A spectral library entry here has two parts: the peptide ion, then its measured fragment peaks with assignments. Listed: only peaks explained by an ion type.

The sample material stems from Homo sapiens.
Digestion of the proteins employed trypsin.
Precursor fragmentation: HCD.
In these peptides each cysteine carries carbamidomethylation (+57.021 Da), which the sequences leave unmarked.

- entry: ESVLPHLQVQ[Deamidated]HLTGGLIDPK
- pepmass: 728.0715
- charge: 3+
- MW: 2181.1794
|| Peak m/z || Relative intensity || annotation ||
|| 102.056 || 25 || a1 ||
|| 110.072 || 146 || immonium H ||
|| 129.103 || 128 || y1-H2O ||
|| 130.087 || 45 || y1-NH3 ||
|| 147.114 || 124 || y1 ||
|| 171.113 || 24 || internal GL ||
|| 187.109 || 27 || internal SV ||
|| 199.073 || 91 || b2-H2O ||
|| 215.140 || 28 || internal LT ||
|| 217.083 || 70 || b2 ||
|| 223.156 || 35 || internal HL-CO ||
|| 226.156 || 103 || y2-H2O ||
|| 235.120 || 100 || internal PH ||
|| 244.167 || 999 || y2 ||
|| 251.152 || 53 || internal HL ||
|| 298.141 || 268 || b3-H2O ||
|| 316.152 || 190 || b3 ||
|| 359.194 || 38 || y3 ||
|| 429.237 || 28 || b4 ||
|| 476.265 || 25 || internal PHLQ ||
|| 626.333 || 31 || b11-H2O(2+) ||
|| 635.337 || 50 || b11(2+) ||
|| 699.408 || 40 || y7 ||
|| 704.377 || 30 || internal PHLQVQ[Deamidated] ||
|| 722.065 || 27 || prec-H2O(3+) ||
|| 790.423 || 30 || b15-H2O(2+) ||
|| 799.428 || 32 || b15(2+) ||
|| 800.456 || 82 || y8 ||
|| 828.965 || 31 || y15(2+) ||
|| 868.484 || 24 || y16-H2O(2+) ||
|| 877.488 || 207 || y16(2+) ||
|| 913.540 || 36 || y9 ||
|| 934.030 || 32 || y17(2+) ||
|| 961.018 || 54 || b18-H2O(2+) ||
|| 970.024 || 66 || b18(2+) ||
|| 970.527 || 101 || b18(2+) 13C ||
|| 1114.601 || 24 || b10-H2O ||
|| 1132.612 || 33 || b10 ||
|| 1278.713 || 24 || y12 ||
END
ID confidence: probable
Other contenders: ESVLPHLQ[Deamidated]VQHLTGGLIDPK (outside chance)

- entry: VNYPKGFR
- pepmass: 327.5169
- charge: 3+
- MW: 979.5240
|| Peak m/z || Relative intensity || annotation ||
|| 112.088 || 11 || immonium R-NH3 ||
|| 120.082 || 58 || immonium F ||
|| 136.077 || 449 || immonium Y ||
|| 158.093 || 31 || y1-NH3 ||
|| 175.120 || 139 || y1 ||
|| 197.093 || 29 || b2-NH3 ||
|| 205.099 || 26 || internal GF ||
|| 214.119 || 24 || b2 ||
|| 226.156 || 90 || internal PK ||
|| 245.644 || 14 || y4-NH3(2+) ||
|| 250.120 || 628 || internal NY-CO ||
|| 254.157 || 12 || y4(2+) ||
|| 278.115 || 48 || internal NY ||
|| 283.177 || 78 || internal PKG ||
|| 302.684 || 130 || y5(2+) ||
|| 322.188 || 25 || y2 ||
|| 362.185 || 12 || y3-NH3 ||
|| 379.211 || 432 || y3 ||
|| 384.216 || 28 || y6(2+) ||
|| 432.723 || 93 || y7-NH3(2+) ||
|| 441.237 || 12 || y7(2+) ||
|| 490.276 || 11 || y4-NH3 ||
|| 507.307 || 318 || y4 ||
|| 587.331 || 37 || y5-NH3 ||
|| 604.360 || 999 || y5 ||
END
ID confidence: secure